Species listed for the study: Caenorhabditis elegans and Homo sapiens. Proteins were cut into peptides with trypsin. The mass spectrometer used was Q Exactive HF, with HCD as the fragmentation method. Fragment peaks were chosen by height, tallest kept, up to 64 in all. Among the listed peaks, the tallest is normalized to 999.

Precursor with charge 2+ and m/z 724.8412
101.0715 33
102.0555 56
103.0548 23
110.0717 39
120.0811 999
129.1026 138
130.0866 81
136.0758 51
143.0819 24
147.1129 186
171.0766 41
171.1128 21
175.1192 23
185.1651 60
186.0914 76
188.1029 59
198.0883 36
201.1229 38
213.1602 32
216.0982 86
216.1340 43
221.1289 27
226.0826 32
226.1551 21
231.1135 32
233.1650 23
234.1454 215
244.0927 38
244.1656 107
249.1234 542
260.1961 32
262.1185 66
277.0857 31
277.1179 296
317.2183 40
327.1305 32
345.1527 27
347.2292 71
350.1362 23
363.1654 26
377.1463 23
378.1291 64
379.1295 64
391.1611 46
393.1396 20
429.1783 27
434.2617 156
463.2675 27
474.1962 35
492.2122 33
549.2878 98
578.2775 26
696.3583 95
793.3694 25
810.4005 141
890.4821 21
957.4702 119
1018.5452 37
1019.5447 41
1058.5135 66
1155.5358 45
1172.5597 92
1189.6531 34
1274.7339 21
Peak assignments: {"imm F": 120.0811, "a2": 249.1234, "b2": 277.1179, "y2": 234.1454, "y1": 147.1129, "y4": 434.2617, "y7": 810.4005, "y1-H2O": 129.1026, "y8": 957.4702, "y5": 549.2878, "y6": 696.3583, "y10": 1172.5597, "internal-NT": 216.0982, "y1-NH3": 130.0866, "y3": 347.2292, "internal-FN": 262.1185, "y9": 1058.5135, "internal-NT-CO": 188.1029, "imm E": 102.0555, "b3": 391.1611, "y10-NH3": 1155.5358, "y2-H2O": 216.1340, "internal-EN": 244.0927, "internal-SL": 201.1229, "internal-NT-H2O": 198.0883, "b4-H2O": 474.1962, "b4": 492.2122, "internal-EN-H2O": 226.0826, "a3": 363.1654, "y7-NH3": 793.3694, "internal-FDS": 350.1362, "internal-NFD": 377.1463}
Best candidate: FENTFNFDSLSK (99%)
Mods: none | Bonds covered: 10 of 11 | Source protein: Protein-tyrosine-phosphatase (CELE_Y69A2AR.19, Q95XJ2) | Position in protein: 285-296 | Organism: Caenorhabditis elegans | Observed mass: 1447.668 Da